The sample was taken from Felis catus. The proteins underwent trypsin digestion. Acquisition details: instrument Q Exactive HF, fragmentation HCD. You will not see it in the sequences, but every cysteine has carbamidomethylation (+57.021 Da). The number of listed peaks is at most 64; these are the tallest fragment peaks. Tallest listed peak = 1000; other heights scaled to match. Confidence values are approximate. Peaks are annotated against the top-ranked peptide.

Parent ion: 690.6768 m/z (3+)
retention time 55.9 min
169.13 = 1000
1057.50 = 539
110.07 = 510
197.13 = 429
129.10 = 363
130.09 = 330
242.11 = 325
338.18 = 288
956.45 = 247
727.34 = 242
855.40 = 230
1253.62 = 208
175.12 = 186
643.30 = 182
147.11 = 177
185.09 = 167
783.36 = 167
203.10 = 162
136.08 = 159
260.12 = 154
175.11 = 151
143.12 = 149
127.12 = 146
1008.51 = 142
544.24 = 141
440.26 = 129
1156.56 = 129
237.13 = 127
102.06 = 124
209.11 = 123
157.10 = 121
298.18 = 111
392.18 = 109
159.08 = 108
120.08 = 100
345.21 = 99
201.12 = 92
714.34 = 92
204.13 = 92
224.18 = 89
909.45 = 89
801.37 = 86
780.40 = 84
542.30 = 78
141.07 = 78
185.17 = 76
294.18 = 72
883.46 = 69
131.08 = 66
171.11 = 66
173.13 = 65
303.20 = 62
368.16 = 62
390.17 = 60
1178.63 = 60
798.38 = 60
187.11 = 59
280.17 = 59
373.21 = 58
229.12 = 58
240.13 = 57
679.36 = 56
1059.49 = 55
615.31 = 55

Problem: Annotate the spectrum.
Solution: immonium E = 102.06, immonium H = 110.07, immonium F = 120.08, y1-18 = 129.10, y1-17 = 130.09, y1 = 147.11, y2-17 = 187.11, y2 = 204.13, b2 = 209.11, y3 = 303.20, b8-18^2 = 392.18, y4 = 440.26, b5 = 544.24, a6 = 615.31, b6 = 643.30, b7 = 714.34, b8-18 = 783.36, b8 = 801.37, y9 = 883.46

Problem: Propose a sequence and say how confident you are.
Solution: HAFMGVASVESASGEAVHVGK
Match confidence: firm
Looks chimeric with: TTGIVETHFTFK [z=2] - b2 = 203.10, b3 = 260.12, y2 = 294.18, b4 = 373.21, y4 = 542.30, y5 = 679.36, y6 = 780.40, y7 = 909.45, y10 = 1178.63